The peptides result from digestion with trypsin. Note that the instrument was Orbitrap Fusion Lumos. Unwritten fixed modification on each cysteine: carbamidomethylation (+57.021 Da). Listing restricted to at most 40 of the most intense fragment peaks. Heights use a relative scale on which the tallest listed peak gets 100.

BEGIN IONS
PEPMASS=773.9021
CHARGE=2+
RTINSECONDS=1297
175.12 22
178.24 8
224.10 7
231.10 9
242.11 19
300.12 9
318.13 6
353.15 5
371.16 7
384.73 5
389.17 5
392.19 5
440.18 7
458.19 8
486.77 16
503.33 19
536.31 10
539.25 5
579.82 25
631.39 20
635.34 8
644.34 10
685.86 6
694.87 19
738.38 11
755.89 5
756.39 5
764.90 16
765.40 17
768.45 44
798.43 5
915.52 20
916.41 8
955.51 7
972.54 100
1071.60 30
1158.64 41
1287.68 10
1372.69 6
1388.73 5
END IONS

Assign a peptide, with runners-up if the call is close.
{"ASTESVGFHQSLKR": "99%"}

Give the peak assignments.
175.12 (y1), 503.33 (y4), 631.39 (y5), 768.45 (y6), 915.52 (y7), 972.54 (y8), 486.77 (y8^2), 1071.60 (y9), 536.31 (y9^2), 1158.64 (y10), 579.82 (y10^2), 1287.68 (y11), 644.34 (y11^2), 1388.73 (y12), 694.87 (y12^2), 738.38 (y13^2), 389.17 (b4), 916.41 (b9), 1372.69 (b13), 955.51 (y8-17), 635.34 (y11-18^2), 685.86 (y12-18^2), 242.11 (b3-18), 371.16 (b4-18), 458.19 (b5-18), 764.90 (precursor-18^2), 765.40 (precursor-17^2), 231.10 (internal TE), 300.12 (internal STE-18), 318.13 (internal STE)

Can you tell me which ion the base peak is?
At m/z 972.54 the ion is y8, which denotes the last 8 residues (GFHQSLKR), charge 1+.

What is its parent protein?
Flagellar motor protein MotA (CLI71_08340, A0A2A6EE59), residues 65 to 78 (shared; other genes: 7).

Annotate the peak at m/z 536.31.
m/z 536.31 is identified as y9^2, representing the last 9 residues (VGFHQSLKR), charge 2+.